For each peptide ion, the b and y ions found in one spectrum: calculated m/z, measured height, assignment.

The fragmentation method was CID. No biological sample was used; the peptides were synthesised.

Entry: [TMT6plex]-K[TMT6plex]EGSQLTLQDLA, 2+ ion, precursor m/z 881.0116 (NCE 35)
551.337 | 40 [b6++]
587.428 | 20 [b1]
601.861 | 90 [b7++]
658.403 | 90 [b8++]
716.471 | 30 [b2]
722.432 | 150 [b9++]
773.492 | 10 [b3]
779.946 | 1000 [b10++]
836.488 | 380 [b11++]
860.524 | 10 [b4]
988.583 | 30 [b5]
1101.667 | 40 [b6]
1202.714 | 30 [b7]
1315.799 | 40 [b8]

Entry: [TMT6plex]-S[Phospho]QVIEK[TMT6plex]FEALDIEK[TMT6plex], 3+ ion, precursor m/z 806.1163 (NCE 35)
367.218 | 10 [y4++]
376.276 | 430 [y1]
397.169 | 110 [b1]
505.318 | 330 [y2]
523.800 | 60 [y7++]
525.227 | 20 [b2]
597.334 | 20 [y8++]
612.344 | 180 [b6++]
618.402 | 880 [y3]
624.296 | 150 [b3]
685.878 | 380 [b7++]
733.429 | 510 [y4]
737.380 | 530 [b4]
750.399 | 500 [b8++]
775.963 | 670 [y9++]
785.918 | 310 [b9++]
840.485 | 330 [y10++]
842.460 | 470 [b10++]
846.513 | 300 [y5]
866.422 | 140 [b5]
897.027 | 560 [y11++]
899.973 | 1000 [b11++]
917.551 | 390 [y6]
946.561 | 280 [y12++]
956.515 | 440 [b12++]
1010.590 | 570 [y13++]
1021.037 | 340 [b13++]
1046.593 | 290 [y7]
1193.661 | 130 [y8]
1370.749 | 20 [b7]

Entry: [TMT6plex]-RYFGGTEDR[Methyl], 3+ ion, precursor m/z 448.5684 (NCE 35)
189.135 | 400 [y1]
193.639 | 60 [b1++]
267.630 | 10 [y4++]
275.171 | 30 [b2++]
304.162 | 500 [y2]
348.705 | 40 [b3++]
377.216 | 60 [b4++]
386.271 | 30 [b1]
398.185 | 20 [y7++]
405.727 | 40 [b5++]
433.204 | 170 [y3]
456.250 | 80 [b6++]
520.772 | 650 [b7++]
534.252 | 70 [y4]
549.335 | 20 [b2]
578.285 | 1000 [b8++]
591.273 | 110 [y5]
648.295 | 180 [y6]
795.363 | 30 [y7]
958.427 | 10 [y8]

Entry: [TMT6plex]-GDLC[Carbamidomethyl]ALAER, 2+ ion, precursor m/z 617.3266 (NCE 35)
175.119 | 50 [y1]
287.192 | 120 [b1]
304.162 | 50 [y2]
375.199 | 50 [y3]
402.219 | 1000 [b2]
488.283 | 80 [y4]
515.303 | 110 [b3]
559.320 | 70 [y5]
675.333 | 160 [b4]
719.350 | 130 [y6]
746.370 | 490 [b5]
832.435 | 1000 [y7]
859.455 | 520 [b6]
930.492 | 430 [b7]
947.461 | 50 [y8]
1059.534 | 620 [b8]

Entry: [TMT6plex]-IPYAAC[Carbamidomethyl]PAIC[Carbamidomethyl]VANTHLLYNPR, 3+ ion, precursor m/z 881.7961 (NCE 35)
272.172 | 71 [y2]
331.685 | 71 [y5++]
343.254 | 929 [b1]
386.215 | 179 [y3]
456.756 | 1000 [y7++]
507.280 | 71 [y8++]
549.278 | 357 [y4]
599.820 | 71 [y10++]
603.370 | 107 [b3]
649.354 | 71 [y11++]
662.362 | 571 [y5]
674.407 | 286 [b4]
729.370 | 107 [y12++]
745.445 | 393 [b5]
775.446 | 500 [y6]
785.912 | 179 [y13++]
821.430 | 179 [y14++]
869.956 | 250 [y15++]
905.475 | 679 [b6]
912.505 | 393 [y7]
934.971 | 143 [b15++]
949.972 | 179 [y16++]
985.490 | 250 [y17++]
1002.528 | 214 [b7]
1013.553 | 214 [y8]
1021.009 | 107 [y18++]
1048.055 | 250 [b17++]
1073.565 | 322 [b8]
1102.541 | 71 [y19++]
1127.596 | 357 [y9]
1129.587 | 393 [b18++]
1151.067 | 750 [y20++]
1186.649 | 571 [b9]
1198.633 | 464 [y10]
1235.135 | 143 [b20++]
1297.701 | 143 [y11]
1346.680 | 71 [b10]
1445.748 | 71 [b11]
1457.732 | 250 [y12]
1516.785 | 71 [b12]
1570.816 | 36 [y13]
1731.876 | 36 [b14]
1738.906 | 71 [y15]

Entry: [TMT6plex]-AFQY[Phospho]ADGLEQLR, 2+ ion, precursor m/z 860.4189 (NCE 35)
288.203 | 10 [y2]
301.207 | 70 [b1]
416.262 | 70 [y3]
448.276 | 70 [b2]
545.304 | 50 [y4]
576.334 | 70 [b3]
658.388 | 20 [y5]
715.410 | 1000 [y6]
819.364 | 90 [b4]
830.437 | 50 [y7]
890.401 | 50 [b5]
901.474 | 40 [y8]
1005.428 | 830 [b6]
1062.449 | 40 [b7]
1144.503 | 40 [y9]
1175.534 | 80 [b8]
1304.576 | 110 [b9]
1419.630 | 90 [y11]
1432.635 | 40 [b10]
1545.719 | 50 [b11]

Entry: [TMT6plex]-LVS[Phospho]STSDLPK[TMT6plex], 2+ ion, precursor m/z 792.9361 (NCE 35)
343.254 | 110 [b1]
376.276 | 220 [y1]
442.323 | 120 [b2]
473.328 | 590 [y2]
586.413 | 1000 [y3]
609.321 | 10 [b3]
696.353 | 20 [b4]
701.440 | 70 [y4]
884.433 | 20 [b6]
889.519 | 70 [y6]
976.551 | 320 [y7]
999.460 | 540 [b7]
1112.544 | 270 [b8]
1143.550 | 60 [y8]
1242.618 | 30 [y9]

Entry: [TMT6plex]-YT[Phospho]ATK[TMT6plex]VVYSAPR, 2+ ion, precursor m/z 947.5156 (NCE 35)
272.172 | 30 [y2]
343.209 | 70 [y3]
393.234 | 150 [b1]
430.241 | 100 [y4]
574.248 | 110 [b2]
593.304 | 250 [y5]
601.833 | 10 [b6++]
625.377 | 40 [y9++]
645.285 | 30 [b3]
651.367 | 40 [b7++]
660.896 | 120 [y10++]
692.373 | 210 [y6]
732.899 | 20 [b8++]
746.332 | 20 [b4]
751.402 | 20 [y11++]
776.415 | 20 [b9++]
791.441 | 210 [y7]
811.933 | 110 [b10++]
860.460 | 110 [b11++]
1103.590 | 40 [b5]
1148.699 | 200 [y8]
1202.659 | 110 [b6]
1249.747 | 190 [y9]
1301.727 | 130 [b7]
1320.784 | 1000 [y10]
1464.790 | 60 [b8]
1501.798 | 20 [y11]
1551.822 | 10 [b9]
1622.859 | 60 [b10]
1719.912 | 30 [b11]

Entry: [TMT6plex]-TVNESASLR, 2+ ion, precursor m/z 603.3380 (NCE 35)
175.119 | 150 [y1]
288.203 | 50 [y2]
331.218 | 330 [b1]
375.235 | 60 [y3]
430.286 | 250 [b2]
446.272 | 90 [y4]
533.304 | 1000 [y5]
544.329 | 240 [b3]
662.347 | 110 [y6]
673.372 | 950 [b4]
760.404 | 290 [b5]
776.390 | 400 [y7]
831.441 | 400 [b6]
875.458 | 470 [y8]
918.473 | 570 [b7]
1031.557 | 450 [b8]

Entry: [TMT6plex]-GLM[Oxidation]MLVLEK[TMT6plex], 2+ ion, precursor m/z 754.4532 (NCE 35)
287.192 | 140 [b1]
359.239 | 80 [y4++]
376.276 | 970 [y1]
400.276 | 290 [b2]
505.318 | 570 [y2]
547.311 | 200 [b3]
618.402 | 1000 [y3]
678.352 | 330 [b4]
717.471 | 570 [y4]
791.436 | 340 [b5]
830.555 | 360 [y5]
890.504 | 590 [b6]
961.595 | 200 [y6]
1003.588 | 350 [b7]
1108.631 | 110 [y7]
1132.631 | 500 [b8]
1221.715 | 70 [y8]

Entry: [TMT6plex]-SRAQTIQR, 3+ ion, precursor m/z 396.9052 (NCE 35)
175.119 | 340 [y1]
208.634 | 20 [y3++]
237.155 | 110 [b2++]
259.158 | 50 [y4++]
272.674 | 50 [b3++]
303.178 | 160 [y2]
317.202 | 40 [b1]
323.188 | 40 [y5++]
336.703 | 80 [b4++]
358.706 | 60 [y6++]
387.227 | 440 [b5++]
416.262 | 260 [y3]
436.757 | 40 [y7++]
443.769 | 240 [b6++]
473.303 | 150 [b2]
507.798 | 1000 [b7++]
517.309 | 980 [y4]
544.340 | 90 [b3]
645.368 | 20 [y5]
716.405 | 20 [y6]
773.447 | 10 [b5]
886.531 | 20 [b6]

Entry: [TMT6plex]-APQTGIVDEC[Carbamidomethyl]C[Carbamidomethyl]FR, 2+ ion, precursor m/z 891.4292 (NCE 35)
301.207 | 240 [b1]
322.187 | 10 [y2]
398.260 | 10 [b2]
482.218 | 20 [y3]
526.319 | 80 [b3]
627.366 | 70 [b4]
628.774 | 10 [y10++]
642.249 | 250 [y4]
684.388 | 100 [b5]
771.291 | 1000 [y5]
797.472 | 190 [b6]
886.318 | 10 [y6]
896.540 | 60 [b7]
985.387 | 190 [y7]
1011.567 | 670 [b8]
1098.471 | 50 [y8]
1140.610 | 150 [b9]
1155.492 | 200 [y9]
1256.540 | 200 [y10]
1300.641 | 30 [b10]
1384.598 | 20 [y11]
1460.671 | 20 [b11]
1481.651 | 880 [y12]
1607.740 | 40 [b12]

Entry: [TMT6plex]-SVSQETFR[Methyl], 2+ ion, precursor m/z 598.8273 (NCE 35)
189.135 | 210 [y1]
317.202 | 310 [b1]
336.203 | 80 [y2]
416.271 | 290 [b2]
437.251 | 730 [y3]
503.303 | 200 [b3]
566.293 | 310 [y4]
631.361 | 340 [b4]
694.352 | 110 [y5]
760.404 | 1000 [b5]
781.384 | 550 [y6]
861.452 | 820 [b6]
880.452 | 400 [y7]
1008.520 | 560 [b7]